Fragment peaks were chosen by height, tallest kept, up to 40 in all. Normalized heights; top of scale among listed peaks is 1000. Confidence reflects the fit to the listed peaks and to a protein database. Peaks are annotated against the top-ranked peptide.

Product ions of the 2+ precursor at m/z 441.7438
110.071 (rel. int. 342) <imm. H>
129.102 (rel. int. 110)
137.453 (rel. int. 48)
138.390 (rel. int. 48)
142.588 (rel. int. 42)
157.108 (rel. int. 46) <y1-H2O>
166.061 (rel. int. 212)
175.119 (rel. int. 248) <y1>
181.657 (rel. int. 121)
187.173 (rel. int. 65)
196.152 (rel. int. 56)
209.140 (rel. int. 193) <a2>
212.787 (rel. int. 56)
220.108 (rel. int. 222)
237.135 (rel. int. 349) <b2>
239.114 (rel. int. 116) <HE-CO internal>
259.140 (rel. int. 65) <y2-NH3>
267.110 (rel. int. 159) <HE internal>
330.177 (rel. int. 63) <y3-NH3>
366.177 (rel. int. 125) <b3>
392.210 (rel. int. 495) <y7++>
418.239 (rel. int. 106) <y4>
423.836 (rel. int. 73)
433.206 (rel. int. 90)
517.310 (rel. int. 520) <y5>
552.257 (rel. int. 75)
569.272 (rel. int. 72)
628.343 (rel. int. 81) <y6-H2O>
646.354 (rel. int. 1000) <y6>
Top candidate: VHEVAATR (98%)
Molecular formula: C37H63N13O12
Monoisotopic mass: 881.4719 Da
Explained intensity: 75%
Bond coverage: 5 of 7
Species: Mycobacterium tuberculosis
Neutral mass: 881.473 Da
Order not shown by the fragments: A5-T7

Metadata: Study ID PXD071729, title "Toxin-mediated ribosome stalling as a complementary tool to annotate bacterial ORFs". The material is from Mycobacterium tuberculosis H37Rv. Enzyme: trypsin. Acquisition instrument: Orbitrap Eclipse.